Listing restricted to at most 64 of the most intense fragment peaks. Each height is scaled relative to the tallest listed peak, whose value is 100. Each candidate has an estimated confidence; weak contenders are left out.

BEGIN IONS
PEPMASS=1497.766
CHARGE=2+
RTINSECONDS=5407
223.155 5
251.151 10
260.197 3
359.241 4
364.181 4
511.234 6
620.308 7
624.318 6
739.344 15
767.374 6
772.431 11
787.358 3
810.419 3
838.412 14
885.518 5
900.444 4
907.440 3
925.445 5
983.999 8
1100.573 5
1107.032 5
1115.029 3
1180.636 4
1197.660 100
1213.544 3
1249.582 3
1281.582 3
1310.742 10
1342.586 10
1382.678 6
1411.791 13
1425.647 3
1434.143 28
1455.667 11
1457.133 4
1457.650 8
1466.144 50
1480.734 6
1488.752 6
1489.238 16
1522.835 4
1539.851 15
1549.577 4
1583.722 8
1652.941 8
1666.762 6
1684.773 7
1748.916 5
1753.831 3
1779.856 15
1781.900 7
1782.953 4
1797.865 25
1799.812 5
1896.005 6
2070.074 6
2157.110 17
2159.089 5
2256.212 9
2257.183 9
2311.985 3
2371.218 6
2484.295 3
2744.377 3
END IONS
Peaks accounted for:
223.155 a2
251.151 b2
359.241 y3
364.181 b3-H2O
511.234 b4
624.318 b5
739.344 b6
772.431 y7
810.419 a7
838.412 b7
885.518 y8
907.440 b8-H2O
925.445 b8
1180.636 y11-NH3
1197.660 y11
1213.544 b10
1310.742 y12
1342.586 b11
1411.791 y13
1455.667 b12
1488.752 prec-H2O++
1489.238 prec-NH3++
1522.835 y14-NH3
1539.851 y14
1583.722 b13
1652.941 y15
1666.762 b14-H2O
1684.773 b14
1779.856 b15-H2O
1797.865 b15
1896.005 y17
2070.074 y18
2157.110 y19
2371.218 y21
2484.295 y22
2744.377 y24
Interpretation: HLMELDVSC[Propionamide]NEIQTIPSQIGNLEALR
Certainty: fairly high, 90%
Mods: propionamide on C9; Elemental formula: C127H212N36O43S2; Explained intensity: 65%; Backbone bonds with an ion: 16 of 25; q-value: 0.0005; Protein: DISP complex protein LRCH3 (LRCH3, Q96II8); Location: 174-199; Taxon: Homo sapiens; Precursor neutral mass: 2993.517 Da; Order not fixed by the main ion series: H1-L2, M3-E4, P16-Q18, G20-E23, A24-R26

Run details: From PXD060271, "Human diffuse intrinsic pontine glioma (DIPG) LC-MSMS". The biological material was derived from Homo sapiens. Conditions of this sample: material: cells; extract: anti-Flag immunoprecipitation. enzyme=trypsin. The instrument was Q Exactive HF, and the fragmentation method was HCD.